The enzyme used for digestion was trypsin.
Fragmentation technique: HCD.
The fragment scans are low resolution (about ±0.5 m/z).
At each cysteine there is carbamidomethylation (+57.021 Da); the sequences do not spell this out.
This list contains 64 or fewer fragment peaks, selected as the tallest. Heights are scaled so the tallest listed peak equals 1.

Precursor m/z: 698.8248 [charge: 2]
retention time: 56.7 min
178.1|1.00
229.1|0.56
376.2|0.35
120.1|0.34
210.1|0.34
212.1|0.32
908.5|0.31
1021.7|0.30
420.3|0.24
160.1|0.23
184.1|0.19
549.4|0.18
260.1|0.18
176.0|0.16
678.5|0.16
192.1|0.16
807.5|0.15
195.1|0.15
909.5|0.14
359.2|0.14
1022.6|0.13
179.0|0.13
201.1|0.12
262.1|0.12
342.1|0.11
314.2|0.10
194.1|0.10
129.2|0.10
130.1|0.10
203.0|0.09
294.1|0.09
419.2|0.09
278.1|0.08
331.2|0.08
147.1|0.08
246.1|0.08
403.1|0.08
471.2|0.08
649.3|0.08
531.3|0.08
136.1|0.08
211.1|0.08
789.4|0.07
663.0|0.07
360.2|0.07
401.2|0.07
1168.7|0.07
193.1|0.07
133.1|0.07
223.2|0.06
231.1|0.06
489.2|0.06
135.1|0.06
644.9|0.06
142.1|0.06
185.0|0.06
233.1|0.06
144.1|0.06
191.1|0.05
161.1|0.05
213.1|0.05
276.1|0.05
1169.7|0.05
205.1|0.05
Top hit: NNFLTEEECIK
Confidence: 99%
Formula: C59H93N15O22S
Mass error: +0.7 ppm
Matched intensity: 48%
Bond coverage: 9 of 10
Measured neutral mass: 1395.635 Da
Labelled peaks: 147.1: y(1), 260.1: y(2), 420.3: y(3), 549.4: y(4), 678.5: y(5), 807.5: y(6), 908.5: y(7), 1021.7: y(8), 1168.7: y(9), 229.1: b(2), 376.2: b(3), 489.2: b(4), 129.2: y(1)-H2O, 403.1: y(3)-NH3, 531.3: y(4)-H2O, 789.4: y(6)-H2O, 212.1: b(2)-NH3, 359.2: b(3)-NH3, 471.2: b(4)-H2O, 201.1: a(2), 120.1: Imm-F, 909.5: y(7) M+1, 1022.6: y(8) M+1, 1169.7: y(9) M+1